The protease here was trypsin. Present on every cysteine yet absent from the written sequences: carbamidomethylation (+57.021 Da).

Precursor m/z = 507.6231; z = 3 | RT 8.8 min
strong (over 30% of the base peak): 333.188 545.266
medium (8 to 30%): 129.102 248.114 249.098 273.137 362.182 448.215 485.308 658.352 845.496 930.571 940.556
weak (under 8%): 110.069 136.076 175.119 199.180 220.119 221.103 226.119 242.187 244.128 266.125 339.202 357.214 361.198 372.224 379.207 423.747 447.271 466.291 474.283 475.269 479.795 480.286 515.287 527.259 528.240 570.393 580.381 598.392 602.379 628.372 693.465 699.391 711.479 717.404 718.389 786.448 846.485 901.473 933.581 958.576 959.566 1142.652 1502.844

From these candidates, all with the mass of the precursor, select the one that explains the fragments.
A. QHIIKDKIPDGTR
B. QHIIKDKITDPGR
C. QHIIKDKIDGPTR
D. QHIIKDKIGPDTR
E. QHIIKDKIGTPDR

Option A: QHIIKDKIPDGTR. Count the b and y ions that match: 13 for A, 11 for B, 11 for C, 11 for D and 11 for E.

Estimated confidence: confident
Fragment assignments: 110.069 imm H | 175.119 y1+ | 242.187 IK internal | 244.128 KD internal | 248.114 b2-H2O+ | 249.098 b2-NH3+ | 266.125 b2+ | 273.137 y5++ | 333.188 y3+ | 357.214 IKD internal | 361.198 b3-H2O+ | 362.182 b3-NH3+ | 372.224 KDK internal | 379.207 b3+ | 423.747 b7-NH3++ | 448.215 y4+ | 474.283 b4-H2O+ | 475.269 b4-NH3+ | 479.795 b8-H2O++ | 480.286 b8-NH3++ | 485.308 IKDK internal | 515.287 y9++ | 527.259 y5-H2O+ | 528.240 y5-NH3+ | 545.266 y5+ | 602.379 b5-H2O+ | 628.372 y11++ | 658.352 y6+ | 717.404 b6-H2O+ | 718.389 b6-NH3+ | 786.448 y7+ | 845.496 b7-H2O+ | 846.485 b7-NH3+ | 901.473 y8+ | 958.576 b8-H2O+ | 959.566 b8-NH3+ | 1142.652 y10+